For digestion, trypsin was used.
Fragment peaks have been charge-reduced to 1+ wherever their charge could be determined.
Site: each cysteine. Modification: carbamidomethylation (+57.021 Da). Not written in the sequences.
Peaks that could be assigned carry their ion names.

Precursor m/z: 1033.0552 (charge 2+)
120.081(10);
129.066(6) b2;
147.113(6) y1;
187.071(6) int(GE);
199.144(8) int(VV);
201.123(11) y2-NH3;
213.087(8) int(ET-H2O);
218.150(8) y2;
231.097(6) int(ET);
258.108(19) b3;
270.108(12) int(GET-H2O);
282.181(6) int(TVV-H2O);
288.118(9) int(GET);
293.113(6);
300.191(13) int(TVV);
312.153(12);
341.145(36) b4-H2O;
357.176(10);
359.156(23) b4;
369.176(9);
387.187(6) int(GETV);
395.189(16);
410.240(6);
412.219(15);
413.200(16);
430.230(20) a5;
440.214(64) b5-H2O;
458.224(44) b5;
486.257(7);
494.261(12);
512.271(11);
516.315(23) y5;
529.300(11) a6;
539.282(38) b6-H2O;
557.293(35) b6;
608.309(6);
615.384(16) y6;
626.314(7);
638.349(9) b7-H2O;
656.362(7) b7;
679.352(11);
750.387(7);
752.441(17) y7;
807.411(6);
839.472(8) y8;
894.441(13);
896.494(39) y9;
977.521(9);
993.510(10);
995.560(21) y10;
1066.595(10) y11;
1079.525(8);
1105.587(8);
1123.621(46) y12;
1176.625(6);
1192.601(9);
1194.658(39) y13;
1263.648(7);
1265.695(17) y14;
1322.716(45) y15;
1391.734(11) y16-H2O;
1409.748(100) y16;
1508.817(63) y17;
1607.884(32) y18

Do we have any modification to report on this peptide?
No modifications to list.

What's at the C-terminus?
Lysine (K)

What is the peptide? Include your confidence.
AGETVVVSGAAGAVGSHVGQIAK (99%)

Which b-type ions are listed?
b2, b3, b4, b5, b6 and b7.

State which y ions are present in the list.
y1, y2, y5, y6, y7, y8, y9, y10, y11, y12, y13, y14, y15, y16, y17 and y18.